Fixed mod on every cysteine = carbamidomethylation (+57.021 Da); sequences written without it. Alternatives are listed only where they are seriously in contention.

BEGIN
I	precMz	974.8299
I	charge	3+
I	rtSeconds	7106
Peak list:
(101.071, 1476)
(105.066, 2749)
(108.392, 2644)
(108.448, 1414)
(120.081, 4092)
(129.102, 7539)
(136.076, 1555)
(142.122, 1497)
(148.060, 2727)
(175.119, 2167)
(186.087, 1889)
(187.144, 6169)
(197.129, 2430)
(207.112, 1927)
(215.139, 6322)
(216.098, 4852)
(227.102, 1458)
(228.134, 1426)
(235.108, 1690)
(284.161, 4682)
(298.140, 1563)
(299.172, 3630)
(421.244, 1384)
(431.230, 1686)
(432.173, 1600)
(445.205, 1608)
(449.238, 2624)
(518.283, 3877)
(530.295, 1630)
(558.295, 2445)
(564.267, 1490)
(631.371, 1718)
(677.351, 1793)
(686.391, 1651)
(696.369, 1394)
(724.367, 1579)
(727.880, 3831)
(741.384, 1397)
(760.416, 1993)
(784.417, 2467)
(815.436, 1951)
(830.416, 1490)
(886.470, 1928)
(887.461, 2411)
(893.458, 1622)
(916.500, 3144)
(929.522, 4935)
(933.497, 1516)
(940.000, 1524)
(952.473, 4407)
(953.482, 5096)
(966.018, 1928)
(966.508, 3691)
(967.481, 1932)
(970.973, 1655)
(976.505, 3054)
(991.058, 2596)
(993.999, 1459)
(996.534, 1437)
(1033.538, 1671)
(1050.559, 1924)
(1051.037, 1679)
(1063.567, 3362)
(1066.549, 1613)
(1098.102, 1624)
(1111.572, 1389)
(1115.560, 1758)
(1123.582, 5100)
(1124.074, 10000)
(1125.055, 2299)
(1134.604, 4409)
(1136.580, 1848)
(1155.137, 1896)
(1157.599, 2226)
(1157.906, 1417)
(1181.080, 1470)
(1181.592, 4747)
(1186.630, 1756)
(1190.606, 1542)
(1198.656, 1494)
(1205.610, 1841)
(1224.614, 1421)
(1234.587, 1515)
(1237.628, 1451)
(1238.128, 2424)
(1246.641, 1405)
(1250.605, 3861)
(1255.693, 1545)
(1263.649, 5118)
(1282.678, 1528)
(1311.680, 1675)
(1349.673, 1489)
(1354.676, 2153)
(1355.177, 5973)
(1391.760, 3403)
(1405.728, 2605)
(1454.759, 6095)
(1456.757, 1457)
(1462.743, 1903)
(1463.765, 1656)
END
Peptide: ITSFLDPDGWKTVLVDNQDFLKELE (0.90)
Modifications: none
Mass error: -0.7 ppm
Cleavages seen: 11 of 24
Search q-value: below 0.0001
Measured neutral mass: 2921.468 Da
Order not shown by the fragments: I1-T2, S3-F4, P7-V13, D16-Q18, D19-F20, K22-L24
Peak assignments: immonium Q = 101.071 | immonium F = 120.081 | y1 = 148.060 | a2 = 187.144 | b2-H2O = 197.129 | b2 = 215.139 | b3-H2O = 284.161 | a4 = 421.244 | b4-H2O = 431.230 | b4 = 449.238 | y4 = 518.283 | y5 = 631.371 | b6 = 677.351 | y6-H2O = 760.416 | y15-NH3++ = 887.461 | y7 = 893.458 | y19++ = 1123.582 | y19++ 13C = 1124.074 | y20++ = 1181.080 | y21++ = 1237.628 | y21++ 13C = 1238.128 | y10 = 1250.605 | y11 = 1349.673 | y23++ = 1354.676 | y23++ 13C = 1355.177 | y12 = 1462.743

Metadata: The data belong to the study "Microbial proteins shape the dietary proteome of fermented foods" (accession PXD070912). Sample details: material: tempeh; extract: SDS lysate, S-Trap tryptic peptides. Digestion was done with trypsin. The measurements used Orbitrap Exploris 480 as the mass spectrometer and HCD for fragmentation.